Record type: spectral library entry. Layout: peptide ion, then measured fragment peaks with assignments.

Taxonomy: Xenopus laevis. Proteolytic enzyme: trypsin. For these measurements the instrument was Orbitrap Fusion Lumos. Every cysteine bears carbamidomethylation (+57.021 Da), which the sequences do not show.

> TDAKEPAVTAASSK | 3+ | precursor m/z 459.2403
<peaks>
    102.055|4 imm. E
    129.102|45 y1-H2O
    130.086|8 y1-NH3
    141.101|5
    143.082|4
    145.097|17
    147.113|20 y1
    149.044|7
    151.084|6
    151.652|4
    167.041|7
    167.055|75
    169.097|9
    171.077|13
    173.092|18
    173.129|17
    175.119|6
    178.316|20
    189.087|13 a2
    200.139|17
    201.122|7
    216.134|7 y2-H2O
    217.082|25 b2
    225.043|70
    226.043|7
    234.145|23 y2
    239.095|100
    244.130|6 internal TAA
    259.348|5
    295.103|28
    299.062|65
    313.113|7
    319.487|6
    321.177|29 y3
    329.183|8 internal AKE
    342.924|13
    369.122|17
    374.201|6 y4-H2O
    392.214|41 y4
    426.237|9 internal AKEP
    430.298|6
    463.251|35 y5
    495.832|7
    545.257|12 b5
    564.299|50 y6
    663.357|7
    713.347|25 b7
    734.394|8
    831.458|8 y9
    927.727|7
</peaks>
Probability: 99%